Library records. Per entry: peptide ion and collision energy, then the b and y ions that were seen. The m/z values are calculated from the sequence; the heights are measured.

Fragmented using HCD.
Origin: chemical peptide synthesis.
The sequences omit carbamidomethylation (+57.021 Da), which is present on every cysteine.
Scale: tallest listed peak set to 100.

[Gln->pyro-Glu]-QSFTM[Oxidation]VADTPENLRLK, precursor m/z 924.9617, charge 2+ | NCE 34
147.11	4	y_1+
260.20	5	y_2+
346.14	10	b_3+
416.30	16	y_3+
447.19	60	b_4+
485.79	5	y_8++
529.38	10	y_4+
543.30	1	y_9++
578.82	3	y_10++
594.22	40	b_5+
628.35	4	y_11++
643.42	19	y_5+
693.29	12	b_6+
701.87	3	y_12++
752.40	2	y_13++
764.33	5	b_7+
772.47	6	y_6+
869.52	99	y_7+
970.57	91	y_8+
980.40	2	b_9+
1085.59	60	y_9+
1156.63	100	y_10+
1255.70	35	y_11+
1402.74	3	y_12+

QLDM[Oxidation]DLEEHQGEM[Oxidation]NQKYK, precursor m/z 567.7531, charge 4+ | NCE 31
147.11	50	y_1+
242.15	20	b_2+
310.18	43	y_2+
414.21	25	y_6++
426.87	38	y_10+++
438.27	25	y_3+
469.88	18	y_11+++
507.24	73	y_8++
512.90	38	y_12+++
550.59	90	y_13+++
566.33	8	y_4+
571.27	40	y_9++
588.93	85	y_14+++
619.24	18	b_5+
637.95	38	y_15+++
639.80	55	y_10++
676.29	45	y_16+++
680.37	25	y_5+
704.32	52	y_11++
707.97	18	b_17+++
768.84	100	y_12++
825.38	40	y_13++
882.90	67	y_14++
1013.47	10	y_8+

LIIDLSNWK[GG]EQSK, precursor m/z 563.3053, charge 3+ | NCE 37
147.11	23	y_1+
227.18	85	b_2+
234.14	45	y_2+
340.26	3	b_3+
362.20	31	y_3+
455.29	10	b_4+
460.24	16	y_6++
491.25	84	y_4+
517.26	7	y_7++
560.77	14	y_8++
617.31	8	y_9++
674.83	9	y_10++
731.37	7	y_11++
733.38	100	y_5+
919.46	68	y_6+
1033.51	45	y_7+
1120.54	80	y_8+
1233.62	16	y_9+
1348.65	24	y_10+

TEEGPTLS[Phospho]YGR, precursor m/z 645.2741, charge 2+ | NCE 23
175.12	7	y_1+
231.10	100	b_2+
232.14	6	y_2+
360.14	42	b_3+
395.20	11	y_3+
417.16	23	b_4+
437.20	11	y_7++
465.71	8	y_8++
530.23	70	y_9++
562.20	40	y_4+
594.75	7	y_10++
615.26	5	b_6+
675.29	9	y_5+
728.35	10	b_7+
873.39	46	y_7+
930.41	75	y_8+
1059.45	51	y_9+

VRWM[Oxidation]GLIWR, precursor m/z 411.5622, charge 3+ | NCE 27
175.12	18	y_1+
221.63	2	b_3++
237.64	7	y_3++
256.18	6	b_2+
323.66	9	b_5++
361.20	39	y_2+
380.20	4	b_6++
442.26	4	b_3+
474.28	100	y_3+
567.31	12	y_8++
587.37	7	y_4+
589.29	5	b_4+
644.39	21	y_5+
646.31	50	b_5+
759.40	13	b_6+

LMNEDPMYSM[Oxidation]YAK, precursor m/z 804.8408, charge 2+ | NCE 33
147.11	9	y_1+
218.15	8	y_2+
245.13	31	b_2+
359.17	18	b_3+
381.21	11	y_3+
488.22	5	b_4+
503.72	13	y_8++
528.25	9	y_4+
561.24	2	y_9++
603.24	9	b_5+
615.28	27	y_5+
778.34	20	y_6+
909.38	10	y_7+
1006.44	100	y_8+
1121.46	23	y_9+
1250.51	8	y_10+
1364.55	17	y_11+

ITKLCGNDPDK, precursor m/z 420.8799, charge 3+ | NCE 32
147.11	20	y_1+
215.14	3	b_2+
262.14	18	y_2+
343.23	15	b_3+
359.19	100	y_3+
474.22	5	y_4+
523.75	14	y_9++
574.27	24	y_10++
588.26	3	y_5+
645.28	16	y_6+
805.31	28	y_7+
918.40	42	y_8+

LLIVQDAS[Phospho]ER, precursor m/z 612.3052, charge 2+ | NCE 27
175.12	11	y_1+
227.18	100	b_2+
304.16	8	y_2+
340.26	46	b_3+
393.14	7	y_6++
439.33	10	b_4+
442.68	6	y_7++
471.16	4	y_3+
499.22	8	y_8++
542.20	4	y_4+
555.76	4	y_9++
567.39	2	b_5+
657.22	20	y_5+
785.28	13	y_6+
884.35	64	y_7+
997.43	45	y_8+
1110.52	3	y_9+

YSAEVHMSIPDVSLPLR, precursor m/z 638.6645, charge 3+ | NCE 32
175.12	12	y_1+
193.13	4	y_3++
251.10	14	b_2+
288.20	1	y_2+
344.16	2	b_6++
385.26	50	y_3+
409.68	1	b_7++
448.76	55	y_8++
453.19	6	b_8++
498.34	22	y_4+
585.37	90	y_5+
682.87	11	y_12++
684.44	62	y_6+
687.31	16	b_6+
732.41	2	y_13++
799.47	50	y_7+
818.35	16	b_7+
832.45	8	y_15++
875.96	10	y_16++
896.52	100	y_8+
905.38	28	b_8+
1009.60	4	y_9+
1018.47	22	b_9+
1096.64	15	y_10+
1227.68	11	y_11+
1230.55	9	b_11+
1364.74	3	y_12+

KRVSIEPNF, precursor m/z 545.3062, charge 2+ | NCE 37
166.09	12	y_1+
280.13	12	y_2+
285.20	4	b_2+
292.70	1	b_5++
357.22	5	b_6++
377.18	21	y_3+
405.75	13	b_7++
462.77	2	b_8++
471.30	5	b_4+
584.39	17	b_5+
713.43	100	b_6+
924.53	14	b_8+

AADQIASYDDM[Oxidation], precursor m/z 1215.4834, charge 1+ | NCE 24
166.05	2	y_1+
258.11	4	b_3+
281.08	10	y_2+
386.17	19	b_4+
396.11	14	y_3+
499.25	47	b_5+
559.17	22	y_4+
570.29	58	b_6+
646.20	82	y_5+
657.32	39	b_7+
717.24	100	y_6+
820.38	52	b_8+
830.32	24	y_7+
935.41	28	b_9+
958.38	6	y_8+
1050.44	28	b_10+
1073.41	10	y_9+

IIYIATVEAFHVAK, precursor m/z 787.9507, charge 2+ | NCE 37
147.11	9	y_1+
218.15	8	y_2+
227.18	100	b_2+
317.22	9	y_3+
390.24	48	b_3+
454.28	28	y_4+
601.35	9	y_5+
672.38	14	y_6+
801.43	20	y_7+
900.49	11	y_8+
1001.54	22	y_9+
1072.58	39	y_10+
1185.66	15	y_11+
1348.73	12	y_12+